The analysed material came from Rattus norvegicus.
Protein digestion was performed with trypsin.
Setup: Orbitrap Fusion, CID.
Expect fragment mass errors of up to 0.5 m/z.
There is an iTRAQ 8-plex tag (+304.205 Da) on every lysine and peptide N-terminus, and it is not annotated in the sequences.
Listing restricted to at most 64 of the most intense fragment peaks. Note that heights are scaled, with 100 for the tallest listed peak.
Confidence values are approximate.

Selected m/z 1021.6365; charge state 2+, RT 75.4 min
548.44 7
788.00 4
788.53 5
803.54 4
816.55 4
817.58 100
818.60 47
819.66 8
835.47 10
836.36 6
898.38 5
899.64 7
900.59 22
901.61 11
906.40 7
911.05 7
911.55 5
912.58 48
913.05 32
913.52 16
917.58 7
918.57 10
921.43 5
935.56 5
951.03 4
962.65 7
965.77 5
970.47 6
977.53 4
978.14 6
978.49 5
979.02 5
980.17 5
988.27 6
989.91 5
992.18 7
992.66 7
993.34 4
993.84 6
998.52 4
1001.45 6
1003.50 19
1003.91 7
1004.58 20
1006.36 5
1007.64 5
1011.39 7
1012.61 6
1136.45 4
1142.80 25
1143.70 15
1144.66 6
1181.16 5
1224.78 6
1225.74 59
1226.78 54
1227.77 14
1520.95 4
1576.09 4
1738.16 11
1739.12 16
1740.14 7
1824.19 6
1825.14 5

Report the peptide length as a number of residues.
Residue count: 9.

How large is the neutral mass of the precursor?
M = (m/z − 1.00728) × 2 = 2041.258 Da.

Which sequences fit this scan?
  YKPLDLRPK: 90%

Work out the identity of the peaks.
y(2)+ +PK 548.44
y(4)+ +LR 817.58
y(7)+ +PLD 1142.80
b(2)+ +YK 900.59
b(5)+ +PLD 1225.74
y(4)+ M+1 818.60
b(2)+ M+1 901.61
y(7)+ M+1 1143.70
b(5)+ M+1 1226.78

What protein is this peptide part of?
Large ribosomal subunit protein uL29 (Rpl35, P17078), residues 78 to 86 (other genes whose proteins hold it: 3).

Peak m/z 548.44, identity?
That peak, m/z 548.44, is y(2)+: the last 2 residues (PK), charge 1+.